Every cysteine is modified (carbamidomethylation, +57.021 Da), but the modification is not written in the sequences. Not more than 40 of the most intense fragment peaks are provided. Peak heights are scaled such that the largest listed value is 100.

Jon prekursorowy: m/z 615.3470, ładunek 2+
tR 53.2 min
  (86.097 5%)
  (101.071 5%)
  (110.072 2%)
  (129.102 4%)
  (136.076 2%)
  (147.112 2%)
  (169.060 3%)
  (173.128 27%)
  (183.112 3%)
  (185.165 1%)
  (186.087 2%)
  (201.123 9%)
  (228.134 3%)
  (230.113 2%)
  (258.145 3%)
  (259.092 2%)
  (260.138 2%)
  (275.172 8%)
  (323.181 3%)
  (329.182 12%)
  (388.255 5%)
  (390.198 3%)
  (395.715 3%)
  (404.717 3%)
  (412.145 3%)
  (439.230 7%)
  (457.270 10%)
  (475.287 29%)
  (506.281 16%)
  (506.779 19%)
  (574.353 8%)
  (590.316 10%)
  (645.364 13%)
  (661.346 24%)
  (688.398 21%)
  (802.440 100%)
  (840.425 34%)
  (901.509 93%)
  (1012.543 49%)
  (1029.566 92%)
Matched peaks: 147.112 y1 +K, 275.172 y3 +GA, 388.255 y4 +L, 475.287 y5 +S, 574.353 y6 +V, 688.398 y7 +N, 802.440 y8 +N, 901.509 y9 +V, 1029.566 y10 +Q, 201.123 b2 +TV, 329.182 b3 +Q, 1012.543 b10, 129.102 y1-H2O, 258.145 y3-NH3, 506.281 y10-H2O++, 506.779 y10-NH3++, 183.112 b2-H2O, 173.128 a2, 228.134 int. VQ, 86.097 Imm-L/I, 101.071 Imm-Q
Interpretation: TVQVNNVSLGAK - 0.99
Mods: none; Chemical formula: C52H92N16O18; Intensity explained: 80%; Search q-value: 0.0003; Residues whose order the peaks leave open: T1-V2

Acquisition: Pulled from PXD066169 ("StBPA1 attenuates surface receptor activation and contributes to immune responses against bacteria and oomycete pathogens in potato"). The origin of the sample is Solanum tuberosum. The sample: material: recombinant protein (GST-StBPA) in vitro kinase reaction; treatment: MBP-StBAK1 kinase domain. Digestion was done with trypsin. Instrument: Q Exactive.